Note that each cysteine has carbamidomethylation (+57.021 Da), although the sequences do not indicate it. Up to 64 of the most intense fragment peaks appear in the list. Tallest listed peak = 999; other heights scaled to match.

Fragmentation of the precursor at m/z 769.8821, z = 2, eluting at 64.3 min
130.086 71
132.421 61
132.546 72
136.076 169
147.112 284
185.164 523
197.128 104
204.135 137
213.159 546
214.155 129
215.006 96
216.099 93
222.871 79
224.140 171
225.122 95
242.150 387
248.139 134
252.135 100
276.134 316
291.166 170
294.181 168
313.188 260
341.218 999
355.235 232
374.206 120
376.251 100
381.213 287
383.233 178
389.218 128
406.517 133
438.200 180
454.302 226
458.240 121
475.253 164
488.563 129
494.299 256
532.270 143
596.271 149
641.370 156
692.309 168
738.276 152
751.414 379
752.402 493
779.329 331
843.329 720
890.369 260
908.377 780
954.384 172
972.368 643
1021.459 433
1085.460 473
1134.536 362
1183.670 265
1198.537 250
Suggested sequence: VLQLIESCGTM[+15.9949]SGK [99%]
PTMs: oxidation on M11
Error: +1.1 ppm
Matched intensity: 59%
Protein: PPIase cyclophilin-type domain-containing protein (g.29713, A0A1B6EKL9)
Protein positions: 306-319
Neutral mass: 1537.750 Da
Residues whose order the peaks leave open: V1-L2, S7-C8, G9-T10
Fragment matches: 130.086: y1-NH3, 147.112: y1, 185.164: a2, 204.135: y2, 213.159: b2, 214.155: internal LQ-CO, 242.150: internal LQ, 291.166: y3, 341.218: b3, 355.235: internal LQL, 374.206: y4-CH4SO, 438.200: y4, 454.302: b4, 475.253: y5-CH4SO, 532.270: y6-CH4SO, 596.271: y6, 779.329: y8-CH4SO, 843.329: y8, 908.377: y9-CH4SO, 972.368: y9, 1021.459: y10-CH4SO, 1085.460: y10, 1198.537: y11

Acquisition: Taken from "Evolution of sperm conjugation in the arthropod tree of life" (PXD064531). Conditions of this sample: organism: Cuerna striata; material: spermatostyles (pooled from several males); extract: SDS-PAGE gel slice, in-gel tryptic digest; fraction: gel slice 3. The protease used was trypsin. Data were collected on Orbitrap Fusion Lumos.